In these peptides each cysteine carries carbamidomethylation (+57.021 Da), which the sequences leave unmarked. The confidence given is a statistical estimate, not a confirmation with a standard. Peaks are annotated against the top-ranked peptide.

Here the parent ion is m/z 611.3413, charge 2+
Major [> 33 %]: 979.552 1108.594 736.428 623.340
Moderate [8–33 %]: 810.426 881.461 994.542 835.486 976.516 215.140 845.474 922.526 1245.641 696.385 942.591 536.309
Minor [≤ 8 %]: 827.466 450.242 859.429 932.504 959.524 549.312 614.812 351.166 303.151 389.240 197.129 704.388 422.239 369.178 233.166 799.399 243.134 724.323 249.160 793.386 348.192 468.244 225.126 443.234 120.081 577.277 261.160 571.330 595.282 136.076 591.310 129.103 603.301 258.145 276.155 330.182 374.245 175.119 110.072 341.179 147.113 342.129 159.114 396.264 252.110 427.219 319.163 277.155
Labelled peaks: 147.113 y(1); 276.155 y(2); 389.240 y(3); 536.309 y(4); 623.340 y(5); 736.428 y(6); 835.486 y(7); 922.526 y(8); 979.552 y(9); 243.134 b(2); 129.103 y(1)-H2O; 258.145 y(2)-H2O; 225.126 b(2)-H2O; 369.178 b(4)-H2O; 468.244 b(5)-H2O; 215.140 a(2); 233.166 int FL-CO; 261.160 int FL; 330.182 int ISF-H2O; 348.192 int ISF; 120.081 Imm-F
Putative peptide: EIGSVISFLEK
Confidence: firm, 99%
PTMs: none
Monoisotopic mass: 1220.6653 Da
Precursor mass error: +2.3 ppm
Explained intensity: 48%
Protein match: Uncharacterized protein (BN1205_081940, V4ZJ32)
Protein positions: 468-478
Measured neutral mass: 1220.668 Da
Order taken from the database: E1-I2
Probable second peptide in the scan: IEETLHNLANFVQFR (3+), giving 175.119 y(1); 549.312 y(4); 696.385 y(5); 810.426 y(6); 881.461 y(7); 994.542 y(8); 1108.594 y(9)

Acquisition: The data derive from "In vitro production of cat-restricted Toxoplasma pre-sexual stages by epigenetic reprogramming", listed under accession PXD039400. Species listed for the study: Homo sapiens and Toxoplasma gondii RH. The digest was prepared with trypsin. The peptides were measured on Q Exactive HF.